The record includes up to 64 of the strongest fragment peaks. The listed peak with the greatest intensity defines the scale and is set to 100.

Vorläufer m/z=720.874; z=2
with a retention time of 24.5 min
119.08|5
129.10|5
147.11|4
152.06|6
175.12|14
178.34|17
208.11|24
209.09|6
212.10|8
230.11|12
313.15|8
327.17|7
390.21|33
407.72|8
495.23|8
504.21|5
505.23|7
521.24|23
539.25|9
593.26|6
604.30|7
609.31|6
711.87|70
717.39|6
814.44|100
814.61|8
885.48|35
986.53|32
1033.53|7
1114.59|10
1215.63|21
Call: QPTQTAPLVDSQR - 99%
Elemental formula: C60H101N19O22
Share of listed intensity explained: 79%
Measured neutral mass: 1439.733 Da
Order not fixed by the main ion series: Q1-P2, V9-D10, S11-Q12
Annotation: 814.44 (y7), 711.87 (precursor-H2O^2), 885.48 (y8), 390.21 (y3), 986.53 (y9), 208.11 (b2-H2O), 1215.63 (y11), 175.12 (y1), 230.11 (int. TQ), 1114.59 (y10), 539.25 (b5-NH3), 212.10 (int. TQ-H2O), 407.72 (y7^2), 1033.53 (b10-H2O), 327.17 (b3), 604.30 (y5), 209.09 (b2-NH3), 717.39 (y6)

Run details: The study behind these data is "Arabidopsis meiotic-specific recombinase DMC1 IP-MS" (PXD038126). Taxonomy: Arabidopsis thaliana. Sample details: treatment: anti-FLAG immunoprecipitation. Digestion of the proteins employed trypsin. Spectra from Orbitrap Fusion Lumos, fragmentation method HCD.